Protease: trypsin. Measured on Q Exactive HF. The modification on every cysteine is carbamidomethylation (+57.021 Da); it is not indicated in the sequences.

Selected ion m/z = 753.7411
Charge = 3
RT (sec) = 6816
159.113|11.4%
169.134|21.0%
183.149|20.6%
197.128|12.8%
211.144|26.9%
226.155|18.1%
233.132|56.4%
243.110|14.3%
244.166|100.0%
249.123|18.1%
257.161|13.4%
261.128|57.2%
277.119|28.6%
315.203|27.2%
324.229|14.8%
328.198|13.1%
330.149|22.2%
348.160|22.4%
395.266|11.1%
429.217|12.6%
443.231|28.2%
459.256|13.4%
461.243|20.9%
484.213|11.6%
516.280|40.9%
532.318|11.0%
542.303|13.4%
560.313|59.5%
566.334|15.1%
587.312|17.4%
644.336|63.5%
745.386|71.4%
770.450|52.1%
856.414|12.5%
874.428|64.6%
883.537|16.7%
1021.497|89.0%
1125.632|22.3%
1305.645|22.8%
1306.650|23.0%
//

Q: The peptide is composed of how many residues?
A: The peptide has 24 residues.

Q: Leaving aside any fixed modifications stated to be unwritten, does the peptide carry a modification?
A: Yes, record oxidation on M1.

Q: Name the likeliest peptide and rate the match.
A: M[+15.9949]LSIVPLLAGGGLFETGAGGSAPK
ID confidence: very high

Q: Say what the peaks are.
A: 183.149 -> internal PL-CO, 197.128 -> b2-CH4SO, 211.144 -> internal PL, 226.155 -> y2-H2O, 233.132 -> a2, 243.110 -> internal AGGG, 244.166 -> y2, 249.123 -> internal FE-CO, 261.128 -> b2, 277.119 -> internal FE, 315.203 -> y3, 324.229 -> internal PLL, 330.149 -> b3-H2O, 348.160 -> b3, 395.266 -> internal PLLA, 443.231 -> b4-H2O, 459.256 -> y5, 461.243 -> b4, 516.280 -> y6, 532.318 -> a5, 542.303 -> b5-H2O, 560.313 -> b5, 587.312 -> y7, 644.336 -> y8, 745.386 -> y9, 770.450 -> b7, 856.414 -> y10-H2O, 874.428 -> y10, 883.537 -> b8, 1021.497 -> y11, 1125.632 -> b12, 1305.645 -> y15, 1306.650 -> y15 M+1

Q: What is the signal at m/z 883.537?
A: The peak at m/z 883.537 belongs to b8, i.e. the first 8 residues (MLSIVPLL), charge 1+.